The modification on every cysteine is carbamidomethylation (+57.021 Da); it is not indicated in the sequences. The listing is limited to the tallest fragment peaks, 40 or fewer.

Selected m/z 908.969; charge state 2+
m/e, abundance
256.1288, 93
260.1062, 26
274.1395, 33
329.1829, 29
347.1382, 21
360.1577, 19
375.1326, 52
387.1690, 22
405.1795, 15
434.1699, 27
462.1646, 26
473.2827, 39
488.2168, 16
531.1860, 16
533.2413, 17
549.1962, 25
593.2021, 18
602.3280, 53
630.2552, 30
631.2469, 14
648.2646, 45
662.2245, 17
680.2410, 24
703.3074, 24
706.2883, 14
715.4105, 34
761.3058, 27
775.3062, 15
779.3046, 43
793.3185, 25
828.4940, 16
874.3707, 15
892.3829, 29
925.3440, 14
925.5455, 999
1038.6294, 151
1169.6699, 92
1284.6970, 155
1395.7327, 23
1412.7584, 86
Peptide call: VSSMQDMIPLLEQVAR (99%)
Modified residues: none
Matched intensity: 89%
Cleavages seen: 10 of 15
Organism: Myxococcus xanthus
Measured neutral mass: 1815.923 Da
Stretches of unproven order: V1-S3, Q13-R16
Fragment matches: 256.13 (b3-H2O) | 260.11 (internal-MQ) | 274.14 (b3) | 347.14 (internal-SMQ) | 360.16 (internal-DMI) | 375.13 (internal-MQD) | 387.17 (b4-H2O) | 405.18 (b4) | 434.17 (internal-SSMQ) | 462.16 (internal-SMQD) | 473.28 (y4) | 488.22 (internal-QDMI) | 533.24 (b5) | 602.33 (y5) | 630.26 (b6-H2O) | 648.26 (b6) | 715.41 (y6) | 779.30 (b7) | 828.49 (y7) | 874.37 (b8-H2O) | 892.38 (b8) | 925.55 (y8) | 1038.63 (y9) | 1169.67 (y10) | 1284.70 (y11) | 1395.73 (y12-NH3) | 1412.76 (y12)

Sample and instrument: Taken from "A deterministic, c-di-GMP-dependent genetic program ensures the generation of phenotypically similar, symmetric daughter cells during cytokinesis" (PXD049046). The material is from Myxococcus xanthus. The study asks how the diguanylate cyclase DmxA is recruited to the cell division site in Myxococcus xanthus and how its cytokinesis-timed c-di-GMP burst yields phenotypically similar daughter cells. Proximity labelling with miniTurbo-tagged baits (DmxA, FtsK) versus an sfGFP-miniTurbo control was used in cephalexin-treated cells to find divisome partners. The peptides result from digestion with trypsin. The mass spectrometer used was Orbitrap Exploris 480, with HCD as the fragmentation method.